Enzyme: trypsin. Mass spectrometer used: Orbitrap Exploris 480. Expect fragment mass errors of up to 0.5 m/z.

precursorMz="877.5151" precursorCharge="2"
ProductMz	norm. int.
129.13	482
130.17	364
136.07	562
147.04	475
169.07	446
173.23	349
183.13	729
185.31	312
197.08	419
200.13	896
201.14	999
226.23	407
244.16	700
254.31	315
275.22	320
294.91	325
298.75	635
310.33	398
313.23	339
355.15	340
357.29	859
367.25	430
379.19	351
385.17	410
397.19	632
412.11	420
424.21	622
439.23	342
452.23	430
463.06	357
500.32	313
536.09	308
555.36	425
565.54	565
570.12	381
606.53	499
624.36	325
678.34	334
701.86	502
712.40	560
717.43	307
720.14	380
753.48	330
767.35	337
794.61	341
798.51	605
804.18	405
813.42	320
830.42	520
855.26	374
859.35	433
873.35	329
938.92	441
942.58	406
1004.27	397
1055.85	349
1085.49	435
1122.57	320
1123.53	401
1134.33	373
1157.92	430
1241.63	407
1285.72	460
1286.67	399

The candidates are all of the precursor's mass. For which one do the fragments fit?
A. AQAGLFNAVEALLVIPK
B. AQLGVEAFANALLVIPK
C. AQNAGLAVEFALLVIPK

B

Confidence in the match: 99%
Labelled peaks: 200.13 [b2], 357.29 [y3], 244.16 [y2], 129.13 [y1-H2O], 147.04 [y1], 1285.72 [y12], 452.23 [b5-NH3], 1286.67 [y12 iso1], 313.23 [b3], 753.48 [y7]